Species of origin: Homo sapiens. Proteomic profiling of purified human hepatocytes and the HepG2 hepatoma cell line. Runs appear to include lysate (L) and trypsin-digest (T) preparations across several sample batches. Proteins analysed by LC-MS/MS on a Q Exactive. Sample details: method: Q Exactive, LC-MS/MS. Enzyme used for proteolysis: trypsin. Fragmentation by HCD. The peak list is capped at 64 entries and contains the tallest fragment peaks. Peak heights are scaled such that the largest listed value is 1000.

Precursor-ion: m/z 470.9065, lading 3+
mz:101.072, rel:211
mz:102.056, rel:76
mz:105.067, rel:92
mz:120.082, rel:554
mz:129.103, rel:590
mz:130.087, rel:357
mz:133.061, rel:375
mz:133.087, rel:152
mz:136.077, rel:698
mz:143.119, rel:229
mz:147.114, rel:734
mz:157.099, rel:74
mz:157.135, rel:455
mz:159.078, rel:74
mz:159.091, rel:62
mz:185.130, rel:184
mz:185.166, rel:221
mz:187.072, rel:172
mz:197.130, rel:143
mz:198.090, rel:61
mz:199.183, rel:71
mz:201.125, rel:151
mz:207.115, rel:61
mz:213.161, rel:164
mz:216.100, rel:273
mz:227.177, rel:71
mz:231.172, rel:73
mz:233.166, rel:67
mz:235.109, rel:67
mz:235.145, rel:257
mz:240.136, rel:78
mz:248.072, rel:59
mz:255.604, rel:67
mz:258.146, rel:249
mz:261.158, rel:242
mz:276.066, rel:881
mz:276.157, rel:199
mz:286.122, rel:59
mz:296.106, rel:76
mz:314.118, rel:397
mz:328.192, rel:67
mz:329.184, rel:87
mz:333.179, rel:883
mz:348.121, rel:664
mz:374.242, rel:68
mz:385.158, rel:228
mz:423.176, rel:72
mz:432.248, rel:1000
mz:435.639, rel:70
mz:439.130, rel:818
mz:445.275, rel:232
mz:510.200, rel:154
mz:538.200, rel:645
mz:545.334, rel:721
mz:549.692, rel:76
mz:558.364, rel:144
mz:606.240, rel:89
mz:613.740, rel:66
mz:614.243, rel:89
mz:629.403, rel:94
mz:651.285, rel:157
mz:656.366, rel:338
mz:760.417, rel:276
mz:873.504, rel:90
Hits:
* DC(cam)YVLSQLVGEK (almost certain)
Mods: carbamidomethylation on C2 | Molecular formula: C61H99N15O21S | Monoisotopic mass: 1409.6861 Da | Precursor error: +8.2 ppm | Matched intensity: 62% | Bond coverage: 9 of 11 | Protein: Arsenite methyltransferase (AS3MT, Q9HBK9) | Protein's organism: Homo sapiens | Measured neutral mass: 1409.698 Da | Residues whose order the peaks leave open: D1-C2, S6-Q7
What each peak is: y1 147.114; y2 276.157; y3 333.179; y4 432.248; y5 545.334; y8 873.504; b2 276.066; b3 439.130; b4 538.200; b5 651.285; y1-H2O 129.103; y1-NH3 130.087; y2-H2O 258.146; y6-NH3 656.366; y6-H2O++ 328.192; a2 248.072; internal-VG 157.099; internal-GE-CO 159.078; internal-VL-CO 185.166; internal-GE 187.072; internal-SQ-H2O 198.090; internal-LS 201.125; internal-VL 213.161; internal-SQ 216.100; internal-LSQ 329.184; immonium Q 101.072; immonium E 102.056; immonium Y 136.077